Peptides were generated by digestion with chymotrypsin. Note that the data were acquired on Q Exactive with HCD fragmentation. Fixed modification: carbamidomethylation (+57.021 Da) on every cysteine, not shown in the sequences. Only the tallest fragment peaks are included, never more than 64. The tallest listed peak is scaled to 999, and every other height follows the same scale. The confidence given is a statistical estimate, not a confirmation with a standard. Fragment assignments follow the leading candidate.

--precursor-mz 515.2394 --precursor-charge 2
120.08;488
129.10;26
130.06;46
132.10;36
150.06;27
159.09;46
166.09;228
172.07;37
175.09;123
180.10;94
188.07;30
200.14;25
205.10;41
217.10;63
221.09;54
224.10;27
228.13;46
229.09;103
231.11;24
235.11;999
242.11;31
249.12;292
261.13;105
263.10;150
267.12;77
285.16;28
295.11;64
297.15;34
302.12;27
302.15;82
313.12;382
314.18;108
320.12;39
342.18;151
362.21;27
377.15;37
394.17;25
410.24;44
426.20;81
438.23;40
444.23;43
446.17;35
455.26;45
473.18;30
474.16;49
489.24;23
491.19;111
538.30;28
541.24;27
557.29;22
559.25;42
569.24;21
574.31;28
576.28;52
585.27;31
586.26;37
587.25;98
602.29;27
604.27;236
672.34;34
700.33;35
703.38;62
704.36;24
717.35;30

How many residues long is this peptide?
A total of 9 residues.

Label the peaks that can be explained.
[(120.08, "F immonium"), (166.09, "y(1)"), (200.14, "internal NI-CO"), (205.10, "internal FG"), (228.13, "internal NI"), (229.09, "internal GGN"), (235.11, "a(2)"), (249.12, "y(2)-CH4SO"), (261.13, "internal IM(+15.99)"), (263.10, "b(2)"), (285.16, "internal GNI"), (295.11, "y(2)-H2O"), (302.12, "b(3)-H2O"), (313.12, "y(2)"), (320.12, "b(3)"), (342.18, "internal GGNI"), (362.21, "y(3)-CH4SO"), (377.15, "b(4)"), (426.20, "y(3)"), (473.18, "b(5)-H2O"), (474.16, "b(5)-NH3"), (491.19, "b(5)"), (576.28, "a(6)"), (586.26, "b(6)-H2O"), (587.25, "b(6)-NH3"), (604.27, "b(6)"), (700.33, "b(7)-NH3"), (703.38, "y(7)-CH4SO"), (717.35, "b(7)")]

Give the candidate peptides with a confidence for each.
{"DFGGNIIM(+15.99)F": "near certain, 99%"}

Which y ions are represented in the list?
y1, y2 and y3.

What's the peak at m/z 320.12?
The peak at m/z 320.12 is b(3): the first 3 residues (DFG), charge 1+.

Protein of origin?
Eukaryotic translation initiation factor 3 subunit I (EIF3I, Q13347), residues 102 to 110.

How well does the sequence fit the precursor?
Theory gives m/z 515.2391; the error is then +0.5 ppm.